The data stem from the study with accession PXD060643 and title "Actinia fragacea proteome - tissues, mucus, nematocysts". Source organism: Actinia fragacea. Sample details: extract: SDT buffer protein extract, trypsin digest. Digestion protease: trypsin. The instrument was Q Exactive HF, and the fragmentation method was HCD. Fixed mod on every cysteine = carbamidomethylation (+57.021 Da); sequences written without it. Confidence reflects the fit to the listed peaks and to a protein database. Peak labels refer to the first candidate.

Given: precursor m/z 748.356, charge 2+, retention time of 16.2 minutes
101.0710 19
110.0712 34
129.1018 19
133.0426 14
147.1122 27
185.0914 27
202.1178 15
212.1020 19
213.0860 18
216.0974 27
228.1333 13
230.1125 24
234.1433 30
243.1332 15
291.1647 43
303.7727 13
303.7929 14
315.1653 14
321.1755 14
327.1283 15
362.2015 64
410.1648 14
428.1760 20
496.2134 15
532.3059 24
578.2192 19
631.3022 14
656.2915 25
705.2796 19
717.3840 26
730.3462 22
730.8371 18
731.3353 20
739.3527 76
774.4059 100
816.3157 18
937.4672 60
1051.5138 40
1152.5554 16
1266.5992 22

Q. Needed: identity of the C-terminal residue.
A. Lysine, i.e. K.

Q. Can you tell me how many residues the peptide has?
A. Residues: 15.

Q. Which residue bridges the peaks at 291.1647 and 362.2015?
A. Difference 71.0368, in line with alanine (A) (residue mass 71.0371).

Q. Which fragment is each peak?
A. 101.0710 [a1], 129.1018 [y1-H2O], 147.1122 [y1], 202.1178 [a2], 212.1020 [b2-H2O], 213.0860 [b2-NH3], 216.0974 [internal TN], 230.1125 [b2], 234.1433 [y2], 291.1647 [y3], 327.1283 [b3-NH3], 362.2015 [y4], 428.1760 [b4-NH3], 532.3059 [y6], 705.2796 [b6-NH3], 717.3840 [y8], 739.3527 [p-H2O^2+], 774.4059 [y9], 937.4672 [y10], 1051.5138 [y11], 1152.5554 [y12], 1266.5992 [y13]

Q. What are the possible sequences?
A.
1) QTNTNYGGQGIAGSK (almost certain, 99%)

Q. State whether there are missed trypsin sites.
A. Zero missed sites.

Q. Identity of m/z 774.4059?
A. The signal at m/z 774.4059 is annotated y9: the last 9 residues (GGQGIAGSK), charge 1+.